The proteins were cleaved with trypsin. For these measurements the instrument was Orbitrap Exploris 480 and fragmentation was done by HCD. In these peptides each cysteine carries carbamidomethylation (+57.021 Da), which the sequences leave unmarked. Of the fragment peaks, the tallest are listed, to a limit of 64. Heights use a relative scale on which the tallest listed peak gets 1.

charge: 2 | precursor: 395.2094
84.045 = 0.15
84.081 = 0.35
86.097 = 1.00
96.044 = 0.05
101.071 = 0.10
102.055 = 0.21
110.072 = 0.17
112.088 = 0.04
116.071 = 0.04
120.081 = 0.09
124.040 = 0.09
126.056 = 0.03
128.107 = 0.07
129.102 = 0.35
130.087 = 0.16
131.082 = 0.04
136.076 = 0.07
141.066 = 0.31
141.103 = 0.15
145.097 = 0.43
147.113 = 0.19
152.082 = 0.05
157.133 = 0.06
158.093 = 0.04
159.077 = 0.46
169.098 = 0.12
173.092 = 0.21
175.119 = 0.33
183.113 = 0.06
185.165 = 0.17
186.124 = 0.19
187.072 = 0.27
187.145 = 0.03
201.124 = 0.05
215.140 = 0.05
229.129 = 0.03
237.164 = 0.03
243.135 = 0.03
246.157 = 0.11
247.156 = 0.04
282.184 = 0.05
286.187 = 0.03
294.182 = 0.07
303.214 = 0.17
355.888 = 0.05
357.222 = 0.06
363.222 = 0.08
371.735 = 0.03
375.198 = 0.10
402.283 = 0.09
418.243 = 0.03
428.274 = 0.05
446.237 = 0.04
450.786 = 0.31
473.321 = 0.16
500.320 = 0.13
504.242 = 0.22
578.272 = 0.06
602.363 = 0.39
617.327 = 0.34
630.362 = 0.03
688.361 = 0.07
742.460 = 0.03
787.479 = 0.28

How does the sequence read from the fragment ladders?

The neutral mass calculated from the precursor m/z 395.2094 and charge 2+ is 788.404 Da.

The y-ion series, read from the C-terminus, with a start of 19.018 (water plus a proton):
y1 175.119: +156.101 = R
y2 246.157: +71.038 = A
y3 375.198: +129.041 = E
y4 504.242: +129.044 = E
y5 617.327: +113.085 = L/I
y6 688.361: +71.034 = A
Subtract the last y ion from the whole peptide (MH+): 101.05 = T

This spectrum was matched to TALEEAR, which has a computed mass of 788.403 Da. Caveat: nothing in these steps tells L from I.

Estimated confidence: very strong, 99%
Assignments:
imm. E-H2O	84.045
imm. L/I	86.097
imm. E	102.055
imm. R-NH3	112.088
a2	145.097
y1-NH3	158.093
b2	173.092
y1	175.119
y2-NH3	229.129
y2	246.157
y3	375.198
y4	504.242
y5	617.327
y6	688.361